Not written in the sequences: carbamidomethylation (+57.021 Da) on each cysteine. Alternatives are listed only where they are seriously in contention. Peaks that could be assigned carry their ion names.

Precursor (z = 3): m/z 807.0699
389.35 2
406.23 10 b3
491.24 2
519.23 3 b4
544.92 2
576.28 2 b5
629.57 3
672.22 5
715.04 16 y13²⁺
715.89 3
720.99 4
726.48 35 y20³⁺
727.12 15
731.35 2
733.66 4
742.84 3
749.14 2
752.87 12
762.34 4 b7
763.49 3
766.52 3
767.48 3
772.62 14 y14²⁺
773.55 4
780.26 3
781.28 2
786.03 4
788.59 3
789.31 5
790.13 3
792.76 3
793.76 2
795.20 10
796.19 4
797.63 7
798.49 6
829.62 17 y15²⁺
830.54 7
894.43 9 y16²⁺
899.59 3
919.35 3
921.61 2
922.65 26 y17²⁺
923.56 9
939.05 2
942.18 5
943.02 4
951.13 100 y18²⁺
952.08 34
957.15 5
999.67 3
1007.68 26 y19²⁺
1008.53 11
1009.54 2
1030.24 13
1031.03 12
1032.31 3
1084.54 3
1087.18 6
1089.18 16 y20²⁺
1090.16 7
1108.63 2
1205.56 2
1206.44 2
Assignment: LEYLGGENN[Deamidated]GIAVISMERPEAR
Posterior probability: 40%
Next best: anything else [60%]

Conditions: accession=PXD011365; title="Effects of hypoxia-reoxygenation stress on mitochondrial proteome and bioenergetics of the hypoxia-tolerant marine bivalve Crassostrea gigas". Taxonomy: Magallana gigas. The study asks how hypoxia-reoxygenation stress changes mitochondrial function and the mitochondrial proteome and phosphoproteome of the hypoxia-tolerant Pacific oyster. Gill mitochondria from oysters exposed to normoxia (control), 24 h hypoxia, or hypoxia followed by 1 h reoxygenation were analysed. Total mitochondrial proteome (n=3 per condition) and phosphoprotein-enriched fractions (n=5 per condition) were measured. Experimental condition: material: gill mitochondria; extract: phosphoprotein-enriched mitochondrial proteins. Proteolytic enzyme: trypsin. MS2 resolution: low (0.5 m/z tolerance).